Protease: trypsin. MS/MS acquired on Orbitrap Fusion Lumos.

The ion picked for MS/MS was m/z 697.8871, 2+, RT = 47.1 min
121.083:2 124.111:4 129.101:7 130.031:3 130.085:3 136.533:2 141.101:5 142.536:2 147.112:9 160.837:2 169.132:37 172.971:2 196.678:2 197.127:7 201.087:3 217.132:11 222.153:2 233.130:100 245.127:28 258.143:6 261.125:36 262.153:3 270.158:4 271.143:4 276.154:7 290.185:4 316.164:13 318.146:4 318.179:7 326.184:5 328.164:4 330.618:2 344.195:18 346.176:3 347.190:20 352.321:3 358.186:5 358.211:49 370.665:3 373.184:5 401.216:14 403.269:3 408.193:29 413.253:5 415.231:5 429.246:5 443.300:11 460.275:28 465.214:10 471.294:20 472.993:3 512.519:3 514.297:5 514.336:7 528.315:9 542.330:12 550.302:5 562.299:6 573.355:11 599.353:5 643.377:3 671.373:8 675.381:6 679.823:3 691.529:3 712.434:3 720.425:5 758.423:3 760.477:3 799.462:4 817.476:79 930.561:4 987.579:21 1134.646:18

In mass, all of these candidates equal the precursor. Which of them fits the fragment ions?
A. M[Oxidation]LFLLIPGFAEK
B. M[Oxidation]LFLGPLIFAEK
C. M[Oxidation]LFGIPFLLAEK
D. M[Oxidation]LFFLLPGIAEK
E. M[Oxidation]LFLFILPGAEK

Answer: C (M[Oxidation]LFGIPFLLAEK).

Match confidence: 0.99
Assignments: 233.13 [a2]; 817.48 [y7]; 358.21 [int IPF]; 261.13 [b2]; 408.19 [b3]; 245.13 [int PF]; 460.28 [y4]; 987.58 [y9]; 347.19 [y3]; 471.29 [int IPFL]; 1134.65 [y10]; 344.20 [b3-CH4SO]; 401.22 [b4-CH4SO]; 542.33 [int PFLLA]; 217.13 [int PF-CO]; 573.36 [y5]; 465.21 [b4]; 147.11 [y1]; 671.37 [int PFLLAE]; 276.15 [y2]; 318.18 [int LFG]; 129.10 [y1-H2O]; 197.13 [b2-CH4SO]; 258.14 [y2-H2O]; 720.43 [y6]; 415.23 [int FGIP]; 514.30 [b5-CH4SO]; 799.46 [y7-H2O]; 930.56 [y8]; 130.09 [y1-NH3]; 758.42 [b7-CH4SO]; 201.09 [int AE]